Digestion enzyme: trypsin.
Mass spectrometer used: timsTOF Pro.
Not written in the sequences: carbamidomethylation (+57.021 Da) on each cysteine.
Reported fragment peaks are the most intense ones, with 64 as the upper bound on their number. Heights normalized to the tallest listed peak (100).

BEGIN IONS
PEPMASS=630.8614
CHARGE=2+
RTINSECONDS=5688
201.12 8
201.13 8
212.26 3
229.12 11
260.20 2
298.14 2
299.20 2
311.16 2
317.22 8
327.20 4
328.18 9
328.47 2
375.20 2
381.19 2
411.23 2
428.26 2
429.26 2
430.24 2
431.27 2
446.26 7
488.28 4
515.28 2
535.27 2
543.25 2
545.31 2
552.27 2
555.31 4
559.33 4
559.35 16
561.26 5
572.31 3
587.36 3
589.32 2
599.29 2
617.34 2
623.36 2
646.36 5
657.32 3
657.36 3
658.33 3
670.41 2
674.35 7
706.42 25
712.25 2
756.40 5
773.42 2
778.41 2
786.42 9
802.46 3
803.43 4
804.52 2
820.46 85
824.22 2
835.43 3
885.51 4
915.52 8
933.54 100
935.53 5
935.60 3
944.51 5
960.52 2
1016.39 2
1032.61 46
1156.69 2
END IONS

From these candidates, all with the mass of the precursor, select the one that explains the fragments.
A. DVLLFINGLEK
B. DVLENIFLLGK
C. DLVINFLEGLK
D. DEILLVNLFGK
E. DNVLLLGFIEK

Final answer: C, DLVINFLEGLK. b and y ion matches: 4 for A, 4 for B, 12 for C, 0 for D and 2 for E.

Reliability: 0.99
Peak identities:
201.12,a2
229.12,b2
260.20,y2
317.22,y3
327.20,int. VIN
328.18,b3
375.20,int. INF
446.26,y4
555.31,b5
559.35,y5
706.42,y6
802.46,y7-H2O
803.43,y7-NH3
820.46,y7
915.52,y8-H2O
933.54,y8
944.51,b8
1032.61,y9